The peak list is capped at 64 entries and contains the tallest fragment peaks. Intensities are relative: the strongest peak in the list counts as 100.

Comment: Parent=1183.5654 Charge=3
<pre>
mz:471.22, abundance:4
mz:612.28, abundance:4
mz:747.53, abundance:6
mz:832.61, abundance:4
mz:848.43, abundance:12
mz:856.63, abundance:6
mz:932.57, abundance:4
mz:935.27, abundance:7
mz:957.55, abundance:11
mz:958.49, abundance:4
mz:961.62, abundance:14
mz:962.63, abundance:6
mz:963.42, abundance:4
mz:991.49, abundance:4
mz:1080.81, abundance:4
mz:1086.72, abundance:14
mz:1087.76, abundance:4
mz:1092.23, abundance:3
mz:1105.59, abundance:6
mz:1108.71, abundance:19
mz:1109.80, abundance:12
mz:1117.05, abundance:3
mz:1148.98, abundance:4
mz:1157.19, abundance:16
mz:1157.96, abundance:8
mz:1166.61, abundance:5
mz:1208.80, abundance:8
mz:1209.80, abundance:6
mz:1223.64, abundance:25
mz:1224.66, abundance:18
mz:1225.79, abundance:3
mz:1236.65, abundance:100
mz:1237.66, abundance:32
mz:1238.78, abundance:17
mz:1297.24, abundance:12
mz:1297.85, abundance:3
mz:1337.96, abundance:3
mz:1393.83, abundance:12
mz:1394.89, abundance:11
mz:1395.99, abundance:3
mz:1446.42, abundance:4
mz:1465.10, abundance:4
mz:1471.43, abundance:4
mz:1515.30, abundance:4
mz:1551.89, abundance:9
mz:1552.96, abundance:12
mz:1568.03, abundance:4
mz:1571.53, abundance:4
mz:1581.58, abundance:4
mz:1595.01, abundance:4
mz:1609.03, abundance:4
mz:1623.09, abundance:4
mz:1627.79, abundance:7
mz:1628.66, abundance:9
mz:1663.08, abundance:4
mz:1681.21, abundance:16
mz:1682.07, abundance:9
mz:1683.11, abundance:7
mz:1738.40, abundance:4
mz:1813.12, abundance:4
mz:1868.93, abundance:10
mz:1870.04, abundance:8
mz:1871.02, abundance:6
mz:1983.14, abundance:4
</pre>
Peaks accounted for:
m/z 856.63: y7
m/z 957.55: y8 +T
m/z 1086.72: y9 +E
m/z 1223.64: y10 +H
m/z 1393.83: y12 +GI
m/z 1551.89: y14 +SA
m/z 1157.19: y21 2+
m/z 1595.01: y28 2+
m/z 747.53: b5
m/z 848.43: b6 +T
m/z 961.62: b7 +L
m/z 1236.65: b9 +FQ
m/z 1568.03: b12 +PSF
m/z 1208.80: a9
m/z 1108.71: b8 or y20 2+
m/z 1681.21: y15 or b13
m/z 1868.93: y17 or b15
m/z 958.49: y8 iso1
m/z 962.63: b7 iso1
m/z 1087.76: y9 iso1
m/z 1224.66: y10 iso1
m/z 1237.66: b9 iso1
m/z 1394.89: y12 iso1
Putative peptide: (+57.02)-FRC(+57.02)PETLFQPSFIGMESAGIHETTYNSIMK [toss-up] or FRC(+57.02)PE(+57.02)TLFQPSFIGMESAGIHETTYNSIMK [long shot]
The fragments leave the site open.

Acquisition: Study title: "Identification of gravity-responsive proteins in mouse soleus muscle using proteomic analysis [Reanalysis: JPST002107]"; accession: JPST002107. Taxonomy: Mus musculus. Protein cleavage by trypsin. The mass spectrometer used was LTQ Orbitrap Elite, with CID as the fragmentation method. The fragment scans are low resolution (about ±0.5 m/z).